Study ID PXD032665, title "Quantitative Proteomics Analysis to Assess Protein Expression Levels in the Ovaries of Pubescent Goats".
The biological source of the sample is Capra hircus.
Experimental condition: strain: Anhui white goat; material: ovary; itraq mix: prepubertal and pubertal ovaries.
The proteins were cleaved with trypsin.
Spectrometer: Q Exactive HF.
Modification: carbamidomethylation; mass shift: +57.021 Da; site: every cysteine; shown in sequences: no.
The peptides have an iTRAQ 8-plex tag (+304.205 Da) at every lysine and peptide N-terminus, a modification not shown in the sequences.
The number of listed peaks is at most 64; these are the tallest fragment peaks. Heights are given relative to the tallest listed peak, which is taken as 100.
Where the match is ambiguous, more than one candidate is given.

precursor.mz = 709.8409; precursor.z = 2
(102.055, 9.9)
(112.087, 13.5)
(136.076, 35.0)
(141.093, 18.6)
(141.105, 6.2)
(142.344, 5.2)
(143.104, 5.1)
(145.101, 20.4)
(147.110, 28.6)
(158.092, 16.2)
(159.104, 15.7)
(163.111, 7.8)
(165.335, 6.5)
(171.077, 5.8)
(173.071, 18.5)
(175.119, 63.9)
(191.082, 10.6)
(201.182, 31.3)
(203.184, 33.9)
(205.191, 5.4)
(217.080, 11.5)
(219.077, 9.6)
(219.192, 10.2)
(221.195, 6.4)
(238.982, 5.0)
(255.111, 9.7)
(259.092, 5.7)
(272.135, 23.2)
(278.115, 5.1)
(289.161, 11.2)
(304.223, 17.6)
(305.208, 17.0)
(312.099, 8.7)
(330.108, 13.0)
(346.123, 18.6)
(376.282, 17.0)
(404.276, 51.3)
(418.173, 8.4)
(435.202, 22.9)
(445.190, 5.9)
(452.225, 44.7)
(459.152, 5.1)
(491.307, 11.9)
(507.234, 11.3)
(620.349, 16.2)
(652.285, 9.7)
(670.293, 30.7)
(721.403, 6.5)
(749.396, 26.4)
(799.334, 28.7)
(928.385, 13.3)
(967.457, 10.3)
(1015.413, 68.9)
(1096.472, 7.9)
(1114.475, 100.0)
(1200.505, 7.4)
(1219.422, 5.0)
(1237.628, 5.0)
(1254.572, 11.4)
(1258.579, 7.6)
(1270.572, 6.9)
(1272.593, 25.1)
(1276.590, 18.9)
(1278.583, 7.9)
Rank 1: VSEEW[Dioxidation]YNR, probable, 90%
Modified residues: dioxidation on W5; Elemental formula: C55[13C]7H91N16[15N]O21; Mass error: -7.6 ppm; Intensity explained: 51%; Backbone bonds with an ion: 7 of 7; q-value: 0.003; Residues the ladder does not order: none
Annotation:
102.06	E immonium
112.09	R-17 immonium
136.08	Y immonium
158.09	y1-17
175.12	y1
217.08	int(SE)
259.09	int(EE)
272.14	y2-17
278.12	int(YN)
289.16	y2
346.12	int(SEE)
376.28	a1
404.28	b1
435.20	y3-17
452.23	y3
491.31	b2
620.35	b3
652.29	y4-18
670.29	y4
721.40	a4
749.40	b4
799.33	y5
928.39	y6
967.46	b5
1015.41	y7